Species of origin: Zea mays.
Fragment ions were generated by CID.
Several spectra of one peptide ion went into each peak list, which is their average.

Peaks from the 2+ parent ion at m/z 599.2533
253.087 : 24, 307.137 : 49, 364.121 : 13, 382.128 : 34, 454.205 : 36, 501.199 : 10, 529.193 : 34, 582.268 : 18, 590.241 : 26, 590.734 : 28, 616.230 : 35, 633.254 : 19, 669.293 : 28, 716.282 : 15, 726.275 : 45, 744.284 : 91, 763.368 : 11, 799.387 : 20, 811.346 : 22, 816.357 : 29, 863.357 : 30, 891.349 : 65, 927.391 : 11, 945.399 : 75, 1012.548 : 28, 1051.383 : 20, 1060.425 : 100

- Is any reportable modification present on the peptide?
  Yes. Modification(s): carbamidomethylation on C8.

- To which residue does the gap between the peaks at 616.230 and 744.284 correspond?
  gap=128.054; residue=glutamine (Q); residue mass=128.059

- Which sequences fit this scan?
  HDEFSQFC[Carbamidomethyl]K
Estimated confidence: 99%
Competing matches: nothing close

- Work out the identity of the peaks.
  253.087: b2; 307.137: y2; 364.121: b3-H2O; 382.128: b3; 454.205: y3; 501.199: a4; 529.193: b4; 582.268: y4; 590.241: prec-H2O++; 590.734: prec-NH3++; 616.230: b5; 669.293: y5; 716.282: a6; 726.275: b6-H2O; 744.284: b6; 816.357: y6; 863.357: a7; 891.349: b7; 927.391: y7-H2O; 945.399: y7; 1051.383: b8; 1060.425: y8